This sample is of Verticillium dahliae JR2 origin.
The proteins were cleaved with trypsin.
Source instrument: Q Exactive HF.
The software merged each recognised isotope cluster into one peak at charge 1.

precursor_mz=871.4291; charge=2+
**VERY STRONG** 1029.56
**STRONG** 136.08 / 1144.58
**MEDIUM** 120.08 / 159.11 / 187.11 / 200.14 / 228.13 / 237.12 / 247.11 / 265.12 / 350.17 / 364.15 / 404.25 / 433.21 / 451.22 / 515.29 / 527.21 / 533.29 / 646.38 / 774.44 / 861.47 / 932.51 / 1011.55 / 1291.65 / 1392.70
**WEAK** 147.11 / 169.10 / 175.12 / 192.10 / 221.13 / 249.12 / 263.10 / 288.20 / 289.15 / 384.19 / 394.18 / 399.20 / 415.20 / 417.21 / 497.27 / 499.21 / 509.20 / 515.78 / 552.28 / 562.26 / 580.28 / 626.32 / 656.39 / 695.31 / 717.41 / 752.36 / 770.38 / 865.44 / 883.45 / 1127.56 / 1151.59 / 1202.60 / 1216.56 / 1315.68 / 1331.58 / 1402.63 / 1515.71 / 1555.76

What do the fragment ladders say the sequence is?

The 2+ precursor ion, m/z 871.4291, has neutral mass 1740.844 Da.

The y ions, taken from the C-terminus, build up from water plus a proton (19.018):
y1 147.11: +128.09 = K
y? 404.25: +257.14 = tentatively E + K, or R + T, order unknown
y? 533.29: +129.04 = E
y? 646.38: +113.09 = L/I
y? 717.41: +71.03 = A
y? 774.44: +57.03 = G
y? 861.47: +87.03 = S
y? 932.51: +71.04 = A
y? 1029.56: +97.05 = P
y? 1144.58: +115.02 = D
y? 1291.65: +147.07 = F
y? 1392.70: +101.05 = T
y? 1555.76: +163.06 = Y
Spacing between the final y ion and MH+: 186.09 = tentatively W, or S + V, order unknown

Reading from the N-terminal end, the b series starts at a proton (1.007):
b2 187.11: +186.10 = tentatively S + V, order unknown
b3 350.17: +163.06 = Y
b4 451.22: +101.05 = T

Result: {186.10}YTFDPASGALE{257.14}K, incomplete where a mass is shown. Any L could be I.

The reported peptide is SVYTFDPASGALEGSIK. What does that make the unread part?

Gap 186.10 -> SV (186.100)
Gap 257.14 -> GSI (257.138)
The whole peptide comes to 1740.857 Da, against 1740.844 measured.

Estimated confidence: very likely
Matched peaks: 1029.56 [y11+], 136.08 [Y immonium], 1144.58 [y12+], 265.12 [internal-YT], 1291.65 [y13+], 159.11 [a2+], 187.11 [b2+], 861.47 [y9+], 527.21 [internal-YTFD], 237.12 [internal-YT-CO], 1392.70 [y14+], 350.17 [b3+], 433.21 [b4-H2O+], 774.44 [y8+], 247.11 [internal-YT-H2O], 515.29 [y11++], 404.25 [y4+], 451.22 [b4+], 364.15 [internal-TFD], 533.29 [y5+], 120.08 [F immonium], 646.38 [y6+], 1011.55 [y11-H2O+], 932.51 [y10+], 221.13 [internal-TF-CO], 580.28 [b5-H2O+], 717.41 [y7+], 147.11 [y1+], 263.10 [internal-FD], 249.12 [internal-TF], 695.31 [b6-H2O+], 1555.76 [y15+], 169.10 [b2-H2O+], 1127.56 [y12-NH3+]